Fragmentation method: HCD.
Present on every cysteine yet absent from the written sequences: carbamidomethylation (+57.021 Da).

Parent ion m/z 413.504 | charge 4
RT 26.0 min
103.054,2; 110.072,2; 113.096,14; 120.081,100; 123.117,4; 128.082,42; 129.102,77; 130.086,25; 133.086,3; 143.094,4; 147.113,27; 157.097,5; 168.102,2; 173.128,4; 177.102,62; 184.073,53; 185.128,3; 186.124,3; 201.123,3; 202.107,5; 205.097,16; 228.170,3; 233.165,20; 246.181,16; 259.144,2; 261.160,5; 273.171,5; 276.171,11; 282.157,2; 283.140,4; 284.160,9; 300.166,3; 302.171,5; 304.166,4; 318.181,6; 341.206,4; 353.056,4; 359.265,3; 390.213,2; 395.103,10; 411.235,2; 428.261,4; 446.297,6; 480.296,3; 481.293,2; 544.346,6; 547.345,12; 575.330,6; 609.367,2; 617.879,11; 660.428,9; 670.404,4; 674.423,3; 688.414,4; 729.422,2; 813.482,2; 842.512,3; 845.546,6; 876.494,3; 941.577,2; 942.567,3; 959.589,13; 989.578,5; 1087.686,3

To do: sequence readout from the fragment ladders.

Taking the precursor at m/z 413.504 with its charge of 4+, we get a neutral mass of 1649.987 Da.

y ladder, starting at 19.018 for water plus a proton, read from the C-terminus:
y1 147.113: +128.095 = K
y2 246.181: +99.068 = V
y3 359.265: +113.084 = L/I
y4 446.297: +87.032 = S
y5 547.345: +101.048 = T
y6 660.428: +113.083 = L/I
y8 845.546: +185.118 = maybe G + K; order not shown
y9 959.589: +114.043 = N
y10 1087.686: +128.097 = K
How far from the last y ion to MH+? 563.31 = a gap that this step does not resolve

b fragments, read from the N-terminus, starting with one proton (1.007):
b ion 157.097: +156.090 = maybe R, or G + V; order not shown
b ion 304.166: +147.069 = F

From b 304.166, y 1087.686 and the neutral mass: 260.15 = maybe F + L/I; order not shown

Reading, N- to C-terminus: [gap 156.090]F[gap 260.15]KN[gap 185.118]LTSLVK (unresolved stretches are given as masses). Any L could be I.

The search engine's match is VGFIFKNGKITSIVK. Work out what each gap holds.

156.090 = VG (calculated 156.090)
260.15 = IF (calculated 260.152)
185.118 = GK (calculated 185.116)
Peptide mass: 1649.987 Da (calculated).

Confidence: 99%
Fragment assignments: y1 +K at 147.113, y2 +V at 246.181, y3 +I at 359.265, y4 +S at 446.297, y5 +T at 547.345, y6 +I at 660.428, y8 +GK at 845.546, y9 +N at 959.589, y9²⁺ at 480.296, y10 +K at 1087.686, y10²⁺ at 544.346, y11²⁺ +F at 617.879, y12²⁺ +I at 674.423, b2 +VG at 157.097, b3 +F at 304.166, y1-NH3 at 130.086, y2-H2O at 228.170, y9-H2O at 941.577, y9-NH3 at 942.567, y11-NH3²⁺ at 609.367, a2 at 129.102, a3 at 276.171, int SI-CO at 173.128, int GF-CO at 177.102, int GK at 186.124, int SI at 201.123, int GF at 205.097, int FI-CO at 233.165, int FI at 261.160, int ITS-H2O at 284.160, int KNG at 300.166, int ITS at 302.171, int GFI at 318.181, int FKN at 390.213, int KNGK at 428.261, F immonium at 120.081